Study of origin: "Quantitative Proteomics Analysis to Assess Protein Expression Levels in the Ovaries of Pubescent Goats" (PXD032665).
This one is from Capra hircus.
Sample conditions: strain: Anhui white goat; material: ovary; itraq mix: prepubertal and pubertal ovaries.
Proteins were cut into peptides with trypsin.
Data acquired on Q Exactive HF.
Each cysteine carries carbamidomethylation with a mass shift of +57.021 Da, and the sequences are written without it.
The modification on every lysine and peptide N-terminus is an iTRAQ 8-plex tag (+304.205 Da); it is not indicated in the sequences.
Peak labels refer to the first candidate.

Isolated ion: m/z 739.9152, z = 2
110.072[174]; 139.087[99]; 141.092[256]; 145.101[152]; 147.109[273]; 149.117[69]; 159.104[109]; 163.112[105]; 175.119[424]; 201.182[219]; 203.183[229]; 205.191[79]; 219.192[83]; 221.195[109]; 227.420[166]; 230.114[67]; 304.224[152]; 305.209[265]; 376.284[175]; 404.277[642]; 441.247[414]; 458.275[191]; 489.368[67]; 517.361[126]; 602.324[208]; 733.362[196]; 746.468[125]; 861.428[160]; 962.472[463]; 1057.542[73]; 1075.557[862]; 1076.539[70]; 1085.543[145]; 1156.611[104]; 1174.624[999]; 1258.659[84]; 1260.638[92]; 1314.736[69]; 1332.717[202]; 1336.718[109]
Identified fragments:
175.12  y1
458.28  y4
602.32  y6
733.36  y7
861.43  y8
962.47  y9
1075.56  y10
404.28  b1
517.36  b2
746.47  b4
441.25  y4-NH3
1057.54  y10-H2O
376.28  a1
489.37  a2
230.11  TQ internal
Peptide call: VLTQMGSPSVR
Posterior probability: 0.99
Formula: C56[13C]7H111N18[15N]O19S | Theoretical neutral mass: 1477.8230 Da